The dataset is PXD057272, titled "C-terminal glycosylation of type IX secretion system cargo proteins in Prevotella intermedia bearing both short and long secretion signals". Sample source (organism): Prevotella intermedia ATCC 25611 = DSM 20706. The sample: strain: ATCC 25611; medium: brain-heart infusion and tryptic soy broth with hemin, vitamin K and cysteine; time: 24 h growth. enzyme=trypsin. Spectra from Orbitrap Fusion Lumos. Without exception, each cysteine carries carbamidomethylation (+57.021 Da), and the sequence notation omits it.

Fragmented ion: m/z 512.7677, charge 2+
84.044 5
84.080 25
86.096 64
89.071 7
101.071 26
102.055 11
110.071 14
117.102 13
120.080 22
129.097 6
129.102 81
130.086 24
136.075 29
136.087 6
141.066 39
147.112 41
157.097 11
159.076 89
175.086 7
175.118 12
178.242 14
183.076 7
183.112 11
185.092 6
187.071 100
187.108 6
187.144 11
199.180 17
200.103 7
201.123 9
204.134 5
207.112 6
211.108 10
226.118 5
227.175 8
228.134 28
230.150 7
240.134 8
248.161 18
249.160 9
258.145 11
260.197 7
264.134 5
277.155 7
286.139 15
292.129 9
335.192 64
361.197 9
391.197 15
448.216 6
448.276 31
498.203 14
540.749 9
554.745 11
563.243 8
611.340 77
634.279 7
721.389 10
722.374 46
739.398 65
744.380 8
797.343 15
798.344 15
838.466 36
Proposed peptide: GEVQYLSTK
Match confidence: 99%
Mods: none
Formula: C45H73N11O16
Monoisotopic mass: 1023.5237 Da
Mass error: -2.8 ppm
Intensity explained: 74%
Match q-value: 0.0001
Measured neutral mass: 1023.521 Da
Identified fragments:
84.04 → imm. E-H2O
84.08 → imm. K-NH3
86.10 → imm. L/I
101.07 → imm. Q
102.06 → imm. E
129.10 → y1-H2O
130.09 → y1-NH3
136.08 → imm. Y
147.11 → y1
159.08 → a2
183.11 → int. LS-H2O
187.07 → b2
201.12 → int. LS
228.13 → int. VQ
230.15 → y2-H2O
248.16 → y2
249.16 → int. YL-CO
258.15 → a3
264.13 → int. QY-CO
277.16 → int. YL
286.14 → b3
292.13 → int. QY
335.19 → y3
361.20 → y6-H2O++
391.20 → int. VQY
448.28 → y4
611.34 → y5
721.39 → y6-H2O
722.37 → y6-NH3
739.40 → y6
838.47 → y7
Probable second peptide in the scan: ILYADSEGR [z=2] - y1 175.12, b2 227.18, y4 448.22, y5 563.24, y6 634.28, y7 797.34